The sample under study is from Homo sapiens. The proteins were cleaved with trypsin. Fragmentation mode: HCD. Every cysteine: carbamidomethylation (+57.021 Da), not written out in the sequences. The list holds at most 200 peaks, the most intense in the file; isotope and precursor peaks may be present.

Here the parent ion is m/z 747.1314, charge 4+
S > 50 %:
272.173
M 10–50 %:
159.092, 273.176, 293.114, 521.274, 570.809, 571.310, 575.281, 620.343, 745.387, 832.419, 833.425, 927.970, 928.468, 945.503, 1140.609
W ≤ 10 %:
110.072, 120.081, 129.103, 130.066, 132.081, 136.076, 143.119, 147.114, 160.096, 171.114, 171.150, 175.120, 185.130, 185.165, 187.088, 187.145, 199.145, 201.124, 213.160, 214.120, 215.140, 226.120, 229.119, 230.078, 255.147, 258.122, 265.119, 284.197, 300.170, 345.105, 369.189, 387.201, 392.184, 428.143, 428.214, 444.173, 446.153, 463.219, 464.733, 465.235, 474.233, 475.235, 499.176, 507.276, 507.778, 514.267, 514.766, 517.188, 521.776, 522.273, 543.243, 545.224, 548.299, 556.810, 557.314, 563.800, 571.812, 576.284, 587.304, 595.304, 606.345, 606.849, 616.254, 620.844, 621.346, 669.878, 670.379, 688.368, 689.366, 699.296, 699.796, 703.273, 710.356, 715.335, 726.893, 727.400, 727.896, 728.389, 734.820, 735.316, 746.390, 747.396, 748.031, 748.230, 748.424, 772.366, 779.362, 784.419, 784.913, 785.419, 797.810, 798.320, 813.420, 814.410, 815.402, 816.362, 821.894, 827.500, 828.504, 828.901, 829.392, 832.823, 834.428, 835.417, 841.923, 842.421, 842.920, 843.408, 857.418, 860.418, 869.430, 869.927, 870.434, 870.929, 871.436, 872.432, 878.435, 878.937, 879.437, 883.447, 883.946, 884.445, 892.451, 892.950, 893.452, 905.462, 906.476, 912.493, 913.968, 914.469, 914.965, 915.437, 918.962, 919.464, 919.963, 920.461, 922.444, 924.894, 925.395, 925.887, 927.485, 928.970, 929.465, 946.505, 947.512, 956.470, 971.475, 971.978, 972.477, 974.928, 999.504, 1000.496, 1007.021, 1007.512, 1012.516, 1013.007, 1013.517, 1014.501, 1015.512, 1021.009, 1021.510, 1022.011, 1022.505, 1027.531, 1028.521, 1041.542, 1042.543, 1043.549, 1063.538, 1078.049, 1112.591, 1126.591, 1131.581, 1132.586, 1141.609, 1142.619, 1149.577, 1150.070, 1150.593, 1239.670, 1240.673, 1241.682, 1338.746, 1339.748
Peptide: IDKSHEFALVVVNDDTAWLSGLTSDPR [0.99]
Mods: none
Chemical formula: C132H205N35O44
Protein match: BRISC and BRCA1-A complex member 1 (BABAM1, Q9NWV8)
Protein positions: 138-164
Protein's organism: Homo sapiens
Precursor neutral mass: 2984.496 Da
Fragment annotation:
m/z 110.072: immonium H
m/z 120.081: immonium F
m/z 143.119: int GL-CO
m/z 159.092: immonium W
m/z 160.096: immonium W isotope
m/z 171.114: int GL
m/z 171.150: int VV-CO
m/z 175.120: y1
m/z 185.130: int AL
m/z 185.165: int LV-CO
m/z 187.145: int LT-CO
m/z 199.145: int VV
m/z 201.124: a2
m/z 213.160: int LV
m/z 214.120: int VN
m/z 215.140: int LT
m/z 229.119: b2
m/z 230.078: int ND
m/z 255.147: y2-NH3
m/z 272.173: y2
m/z 273.176: y2 isotope
m/z 284.197: int ALV
m/z 300.170: int WL
m/z 345.105: int NDD
m/z 369.189: y3-H2O
m/z 387.201: y3
m/z 428.214: int VVND
m/z 444.173: int VNDD
m/z 446.153: int NDDT
m/z 464.733: b8(2+)
m/z 465.235: b8(2+) isotope
m/z 474.233: y4
m/z 475.235: y4 isotope
m/z 521.274: b9(2+)
m/z 521.776: b9(2+) isotope
m/z 522.273: b9(2+) 2nd isotope
m/z 570.809: b10(2+)
m/z 571.310: b10(2+) isotope
m/z 571.812: b10(2+) 2nd isotope
m/z 575.281: y5
m/z 576.284: y5 isotope
m/z 595.304: b16(3+)
m/z 620.343: b11(2+)
m/z 620.844: b11(2+) isotope
m/z 621.346: b11(2+) 2nd isotope
m/z 669.878: b12(2+)
m/z 670.379: b12(2+) isotope
m/z 688.368: y6
m/z 689.366: y6 isotope
m/z 710.356: b6
m/z 726.893: b13(2+)
m/z 727.400: b13(2+) isotope
m/z 727.896: b13(2+) 2nd isotope
m/z 745.387: y7
m/z 746.390: y7 isotope
m/z 747.396: y7 2nd isotope
m/z 784.419: b14(2+)
m/z 784.913: b14(2+) isotope
m/z 785.419: b14(2+) 2nd isotope
m/z 814.410: y8-H2O
m/z 832.419: y8
m/z 833.425: y8 isotope
m/z 834.428: y8 2nd isotope
m/z 841.923: b15(2+)
m/z 842.421: b15(2+) isotope
m/z 842.920: b15(2+) 2nd isotope
m/z 857.418: b7
m/z 883.447: b16-H2O(2+)
m/z 883.946: b16-H2O(2+) isotope
m/z 884.445: b16-H2O(2+) 2nd isotope
m/z 892.451: b16(2+)
m/z 892.950: b16(2+) isotope
m/z 893.452: b16(2+) 2nd isotope
m/z 918.962: b17-H2O(2+)
m/z 919.464: b17-H2O(2+) isotope
m/z 919.963: b17-H2O(2+) 2nd isotope
m/z 920.461: b17-H2O(2+) 3rd isotope
m/z 927.485: y9-H2O
m/z 927.970: b17(2+)
m/z 928.468: b17(2+) isotope
m/z 928.970: b17(2+) 2nd isotope
m/z 929.465: b17(2+) 3rd isotope
m/z 945.503: y9
m/z 946.505: y9 isotope
m/z 947.512: y9 2nd isotope
m/z 1021.009: b18(2+)
m/z 1021.510: b18(2+) isotope
m/z 1022.011: b18(2+) 2nd isotope
m/z 1022.505: b18(2+) 3rd isotope
m/z 1041.542: b9
m/z 1042.543: b9 isotope
m/z 1043.549: b9 2nd isotope
m/z 1131.581: y10
m/z 1132.586: y10 isotope
m/z 1140.609: b10
m/z 1141.609: b10 isotope
m/z 1142.619: b10 2nd isotope
m/z 1149.577: b21(2+)
m/z 1150.070: b21(2+) isotope
m/z 1239.670: b11
m/z 1240.673: b11 isotope
m/z 1241.682: b11 2nd isotope
m/z 1338.746: b12
m/z 1339.748: b12 isotope